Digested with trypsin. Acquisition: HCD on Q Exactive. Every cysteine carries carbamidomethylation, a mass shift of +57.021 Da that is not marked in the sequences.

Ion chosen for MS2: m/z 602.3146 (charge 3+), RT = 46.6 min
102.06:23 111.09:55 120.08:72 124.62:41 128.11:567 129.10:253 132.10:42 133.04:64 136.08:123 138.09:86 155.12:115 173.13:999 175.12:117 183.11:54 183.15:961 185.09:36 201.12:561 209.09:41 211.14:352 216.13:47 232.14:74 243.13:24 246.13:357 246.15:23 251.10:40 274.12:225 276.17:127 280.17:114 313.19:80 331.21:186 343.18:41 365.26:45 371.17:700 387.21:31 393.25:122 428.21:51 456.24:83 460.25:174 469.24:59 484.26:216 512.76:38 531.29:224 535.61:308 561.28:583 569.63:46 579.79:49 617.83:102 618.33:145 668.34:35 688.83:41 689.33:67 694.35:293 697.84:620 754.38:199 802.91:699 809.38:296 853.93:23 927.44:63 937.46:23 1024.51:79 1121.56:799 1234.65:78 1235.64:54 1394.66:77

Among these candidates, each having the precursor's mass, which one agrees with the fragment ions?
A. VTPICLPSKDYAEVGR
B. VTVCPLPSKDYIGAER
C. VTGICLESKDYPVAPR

Candidate A, VTPICLPSKDYAEVGR.

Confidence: 99%
Ions assigned: 102.06 (imm(E)); 133.04 (imm(C(cam))); 136.08 (imm(Y)); 173.13 (a2); 175.12 (y1); 183.11 (b2-H2O); 183.15 (int(PI-CO)); 185.09 (int(PS)); 201.12 (b2); 211.14 (int(PI)); 216.13 (int(SK)); 232.14 (y2); 246.13 (int(IC-CO)); 274.12 (int(IC)); 280.17 (b3-H2O); 313.19 (int(PSK)); 331.21 (y3); 371.17 (int(PIC)); 387.21 (int(ICL)); 393.25 (b4-H2O); 428.21 (int(PSKD)); 460.25 (y4); 469.24 (y8 2+); 484.26 (int(PICL)); 512.76 (y9 2+); 531.29 (y5); 535.61 (y14 3+); 561.28 (y10 2+); 617.83 (y11 2+); 618.33 (y11 2+ M+1); 668.34 (int(PICLPS)); 688.83 (y12-H2O 2+); 689.33 (y12-NH3 2+); 694.35 (y6); 697.84 (y12 2+); 754.38 (y13 2+); 802.91 (y14 2+); 809.38 (y7); 1024.51 (y9); 1121.56 (y10); 1234.65 (y11); 1394.66 (y12)